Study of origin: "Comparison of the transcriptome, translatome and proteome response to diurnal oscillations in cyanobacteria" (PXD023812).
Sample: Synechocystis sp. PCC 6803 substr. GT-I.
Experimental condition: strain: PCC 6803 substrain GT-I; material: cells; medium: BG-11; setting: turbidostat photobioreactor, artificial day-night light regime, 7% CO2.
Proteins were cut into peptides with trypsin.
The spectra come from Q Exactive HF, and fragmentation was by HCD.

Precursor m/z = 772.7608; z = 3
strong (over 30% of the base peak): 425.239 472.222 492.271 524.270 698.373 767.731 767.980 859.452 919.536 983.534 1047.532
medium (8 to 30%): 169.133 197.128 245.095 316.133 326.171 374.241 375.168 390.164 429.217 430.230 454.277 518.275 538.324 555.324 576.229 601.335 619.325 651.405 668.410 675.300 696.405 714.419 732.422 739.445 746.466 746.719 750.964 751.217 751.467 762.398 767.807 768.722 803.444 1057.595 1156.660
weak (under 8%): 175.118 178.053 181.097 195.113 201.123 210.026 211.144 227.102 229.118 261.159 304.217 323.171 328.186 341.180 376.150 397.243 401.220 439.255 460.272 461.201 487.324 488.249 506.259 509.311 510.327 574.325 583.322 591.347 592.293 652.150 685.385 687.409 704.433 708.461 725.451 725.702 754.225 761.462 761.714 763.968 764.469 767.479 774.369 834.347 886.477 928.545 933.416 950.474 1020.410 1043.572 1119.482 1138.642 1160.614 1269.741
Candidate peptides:
* LGSTFLLPVEVIPM(+15.99)ALTPVM(+15.99)R, probability 0.99
PTMs: oxidation on M14 and oxidation on M20
Molecular formula: C106H178N24O29S2
Monoisotopic mass: 2315.2633 Da
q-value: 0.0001
Protein's organism: Synechocystis sp.
Neutral mass: 2315.261 Da
Fragment assignments: y1 175.118, PM(+15.99)A internal 316.133, PVE internal 326.171, VEV internal 328.186, b4-H2O 341.180, FLL internal 374.241, PVEV internal 425.239, IPM(+15.99)A internal 429.217, LPVE internal 439.255, y4-CH4SO 454.277, b5-H2O 488.249, y9-CH4SO++ 492.271, b5 506.259, y4 518.275, y9++ 524.270, PVEVI internal 538.324, y5-CH4SO 555.324, b6-H2O 601.335, y5 619.325, y6-CH4SO 668.410, a7 704.433, b7-H2O 714.419, b7 732.422, y7-CH4SO 739.445, y7 803.444, y8-CH4SO 886.477, b9 928.545, y8 950.474, y9-CH4SO 983.534, y9 1047.532, b10 1057.595, b11-H2O 1138.642, b11 1156.660, y10 1160.614, b12 1269.741